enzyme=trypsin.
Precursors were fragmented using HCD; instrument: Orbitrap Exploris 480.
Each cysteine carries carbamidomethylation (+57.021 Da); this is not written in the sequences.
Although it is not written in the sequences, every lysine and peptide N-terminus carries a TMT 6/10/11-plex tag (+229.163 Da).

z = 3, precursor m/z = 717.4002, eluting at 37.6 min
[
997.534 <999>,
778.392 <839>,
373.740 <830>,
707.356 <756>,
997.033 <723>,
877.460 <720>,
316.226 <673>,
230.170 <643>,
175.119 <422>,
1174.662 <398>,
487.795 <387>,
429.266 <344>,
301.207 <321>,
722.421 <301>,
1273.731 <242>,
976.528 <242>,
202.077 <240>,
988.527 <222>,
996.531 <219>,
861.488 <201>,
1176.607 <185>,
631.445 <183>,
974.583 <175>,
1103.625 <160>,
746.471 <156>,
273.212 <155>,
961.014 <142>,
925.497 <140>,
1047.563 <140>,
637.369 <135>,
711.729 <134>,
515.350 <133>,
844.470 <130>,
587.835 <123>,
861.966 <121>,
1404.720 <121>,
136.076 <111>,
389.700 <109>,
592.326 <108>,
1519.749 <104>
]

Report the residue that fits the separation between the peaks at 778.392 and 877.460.
Between the peaks lies a gap of 99.068, matching valine (V), for which the residue mass is 99.068.

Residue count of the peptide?
15 residues long.

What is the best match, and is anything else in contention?
AQYDAVVAELDDVKR - 99%

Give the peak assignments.
778.392 [b5], 373.740 [y4²⁺], 707.356 [b4], 877.460 [b6], 316.226 [y3²⁺], 230.170 [cleaved tag], 175.119 [y1], 1174.662 [y8], 487.795 [y6²⁺], 429.266 [b2], 301.207 [b1], 722.421 [y11²⁺], 1273.731 [y9], 976.528 [b7], 1176.607 [b9], 631.445 [y3], 974.583 [y6], 1103.625 [y7], 746.471 [y4], 273.212 [a1], 925.497 [y14²⁺], 1047.563 [b8], 637.369 [y9²⁺], 711.729 [precursor-NH3³⁺], 515.350 [y2-NH3], 844.470 [y5-NH3], 587.835 [y8²⁺], 1404.720 [b11], 136.076 [immonium Y], 592.326 [b3], 1519.749 [b12]

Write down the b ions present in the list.
b1, b2, b3, b4, b5, b6, b7, b8, b9, b11 and b12.